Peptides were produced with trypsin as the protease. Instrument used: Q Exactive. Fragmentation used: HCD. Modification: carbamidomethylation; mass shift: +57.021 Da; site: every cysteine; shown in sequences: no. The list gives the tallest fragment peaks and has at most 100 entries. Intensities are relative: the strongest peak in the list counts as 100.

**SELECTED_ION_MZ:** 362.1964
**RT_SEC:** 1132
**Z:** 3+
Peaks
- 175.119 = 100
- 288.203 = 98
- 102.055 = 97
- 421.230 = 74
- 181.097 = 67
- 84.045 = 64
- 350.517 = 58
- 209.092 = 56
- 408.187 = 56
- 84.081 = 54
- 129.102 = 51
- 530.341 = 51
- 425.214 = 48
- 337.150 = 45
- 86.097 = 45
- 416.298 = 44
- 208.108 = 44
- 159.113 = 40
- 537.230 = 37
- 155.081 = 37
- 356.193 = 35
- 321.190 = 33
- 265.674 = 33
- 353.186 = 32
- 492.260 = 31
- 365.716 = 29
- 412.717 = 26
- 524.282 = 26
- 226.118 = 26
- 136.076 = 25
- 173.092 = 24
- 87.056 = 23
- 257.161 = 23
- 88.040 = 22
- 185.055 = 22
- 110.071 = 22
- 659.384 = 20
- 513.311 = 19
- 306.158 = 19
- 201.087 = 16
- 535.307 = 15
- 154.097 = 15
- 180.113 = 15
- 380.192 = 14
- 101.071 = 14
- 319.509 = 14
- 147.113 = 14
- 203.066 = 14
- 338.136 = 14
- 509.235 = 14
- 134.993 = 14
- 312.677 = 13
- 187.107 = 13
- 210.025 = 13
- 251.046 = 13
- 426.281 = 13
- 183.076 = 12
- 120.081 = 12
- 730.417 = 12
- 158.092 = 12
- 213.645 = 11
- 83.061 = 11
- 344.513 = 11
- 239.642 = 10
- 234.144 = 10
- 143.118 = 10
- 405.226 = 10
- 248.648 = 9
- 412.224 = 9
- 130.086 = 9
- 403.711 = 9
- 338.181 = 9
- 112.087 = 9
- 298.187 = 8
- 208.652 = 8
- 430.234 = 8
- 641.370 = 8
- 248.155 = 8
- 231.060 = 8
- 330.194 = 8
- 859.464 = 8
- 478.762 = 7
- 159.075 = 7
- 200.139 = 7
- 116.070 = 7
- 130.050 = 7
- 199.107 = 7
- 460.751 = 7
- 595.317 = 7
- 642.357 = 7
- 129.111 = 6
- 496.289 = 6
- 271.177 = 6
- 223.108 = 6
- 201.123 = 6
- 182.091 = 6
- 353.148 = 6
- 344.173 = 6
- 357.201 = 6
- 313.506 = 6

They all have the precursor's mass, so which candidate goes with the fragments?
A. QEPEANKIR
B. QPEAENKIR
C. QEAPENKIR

Candidate B: QPEAENKIR. Compare the matched b and y ions: 9 for A, 14 for B and 9 for C.

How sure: 99%
Peak labels: 175.119 = y1+ | 288.203 = y2+ | 102.055 = imm. E | 421.230 = y7-H2O++ | 84.045 = imm. E-H2O | 209.092 = b2-NH3+ | 408.187 = b4-H2O+ | 84.081 = imm. K-NH3 | 530.341 = y4+ | 337.150 = b3-H2O+ | 86.097 = imm. L/I | 416.298 = y3+ | 208.108 = b2-H2O+ | 537.230 = b5-H2O+ | 356.193 = parent-H2O+++ | 321.190 = y5-H2O++ | 265.674 = y4++ | 365.716 = y6++ | 226.118 = b2+ | 173.092 = EA-CO internal | 87.056 = imm. N | 257.161 = y4-NH3++ | 659.384 = y5+ | 513.311 = y4-NH3+ | 201.087 = EA internal | 101.071 = a1+ | 319.509 = y8+++ | 338.136 = b3-NH3+ | 183.076 = EA-H2O internal | 730.417 = y6+ | 158.092 = y1-NH3+ | 112.087 = imm. R-NH3 | 208.652 = y3++ | 430.234 = y7++ | 641.370 = y5-H2O+ | 330.194 = y5++ | 859.464 = y7+ | 478.762 = y8++ | 200.139 = y3-NH3++ | 642.357 = y5-NH3+ | 271.177 = y2-NH3+ | 357.201 = y6-NH3++